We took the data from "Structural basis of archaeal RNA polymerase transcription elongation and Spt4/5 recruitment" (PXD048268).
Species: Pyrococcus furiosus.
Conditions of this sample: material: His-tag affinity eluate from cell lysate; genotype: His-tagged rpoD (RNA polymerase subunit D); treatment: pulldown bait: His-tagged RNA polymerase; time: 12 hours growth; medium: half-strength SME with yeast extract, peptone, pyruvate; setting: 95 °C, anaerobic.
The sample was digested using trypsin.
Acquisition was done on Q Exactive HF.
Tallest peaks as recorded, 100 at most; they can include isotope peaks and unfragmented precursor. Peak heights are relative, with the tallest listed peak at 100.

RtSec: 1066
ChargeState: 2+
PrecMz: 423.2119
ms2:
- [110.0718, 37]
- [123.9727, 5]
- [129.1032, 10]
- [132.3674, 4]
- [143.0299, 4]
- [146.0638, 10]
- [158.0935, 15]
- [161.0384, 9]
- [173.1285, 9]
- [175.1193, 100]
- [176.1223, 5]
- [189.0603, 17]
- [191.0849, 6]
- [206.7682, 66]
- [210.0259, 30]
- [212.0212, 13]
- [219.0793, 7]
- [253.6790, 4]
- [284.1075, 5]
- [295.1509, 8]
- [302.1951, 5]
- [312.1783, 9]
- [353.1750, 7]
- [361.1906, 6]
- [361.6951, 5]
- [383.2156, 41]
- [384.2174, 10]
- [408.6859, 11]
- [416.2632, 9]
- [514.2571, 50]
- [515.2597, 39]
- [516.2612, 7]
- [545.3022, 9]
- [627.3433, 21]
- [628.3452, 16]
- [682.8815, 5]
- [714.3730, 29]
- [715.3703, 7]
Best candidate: MSIMAHR
Confidence: secure, 99%
Monoisotopic mass: 844.4048 Da; Precursor mass error: +5.3 ppm; Matched intensity: 56%; Cleavages seen: 6 of 6; Precursor neutral mass: 844.409 Da; Stretches of unproven order: none
Peaks accounted for:
| m/z | ion |
|---|---|
| 175.1193 | y1 |
| 514.2571 | y4 |
| 383.2156 | y3 |
| 110.0718 | imm. H |
| 714.3730 | y6 |
| 627.3433 | y5 |
| 628.3452 | y5 isotope |
| 158.0935 | y1-NH3 |
| 384.2174 | y3 isotope |
| 312.1783 | y2 |
| 295.1509 | y2-NH3 |
| 715.3703 | y6 isotope |
| 219.0793 | b2 |
| 191.0849 | a2 |
| 176.1223 | y1 isotope |